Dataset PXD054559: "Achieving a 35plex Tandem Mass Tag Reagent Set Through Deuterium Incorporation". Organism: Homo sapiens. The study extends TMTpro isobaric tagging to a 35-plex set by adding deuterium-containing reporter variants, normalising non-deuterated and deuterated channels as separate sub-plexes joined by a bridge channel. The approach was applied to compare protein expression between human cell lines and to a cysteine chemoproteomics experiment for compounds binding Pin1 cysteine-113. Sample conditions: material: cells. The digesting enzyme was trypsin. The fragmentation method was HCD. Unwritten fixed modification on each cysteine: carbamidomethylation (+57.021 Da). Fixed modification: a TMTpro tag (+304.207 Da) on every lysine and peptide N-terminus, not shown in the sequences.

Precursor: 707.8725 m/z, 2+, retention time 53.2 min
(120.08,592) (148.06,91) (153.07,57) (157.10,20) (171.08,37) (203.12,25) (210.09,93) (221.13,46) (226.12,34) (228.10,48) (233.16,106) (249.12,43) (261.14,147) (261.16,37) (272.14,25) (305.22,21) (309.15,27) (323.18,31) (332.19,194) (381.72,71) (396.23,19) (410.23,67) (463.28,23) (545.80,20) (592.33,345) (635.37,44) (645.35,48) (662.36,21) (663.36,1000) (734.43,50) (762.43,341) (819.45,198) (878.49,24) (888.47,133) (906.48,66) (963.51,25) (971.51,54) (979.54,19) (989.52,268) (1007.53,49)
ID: GTEAVGSTFLE, 99%
Monoisotopic mass: 1413.7312 Da | Explained intensity: 81% | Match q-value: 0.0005 | Protein: Alpha-1-antiproteinase (SERPINA1, P34955) | Stretches of unproven order: G1-T2
Labelled peaks:
mz,ion
120.08,imm(F)
148.06,y1
157.10,int. VG
221.13,int. TF-CO
233.16,int. FL-CO
249.12,int. TF
261.14,y2
261.16,int. FL
305.22,tag ion
463.28,b2
592.33,b3
635.37,a4
645.35,b4-H2O
663.36,b4
734.43,a5
762.43,b5
819.45,b6
878.49,a7
888.47,b7-H2O
906.48,b7
979.54,a8
989.52,b8-H2O
1007.53,b8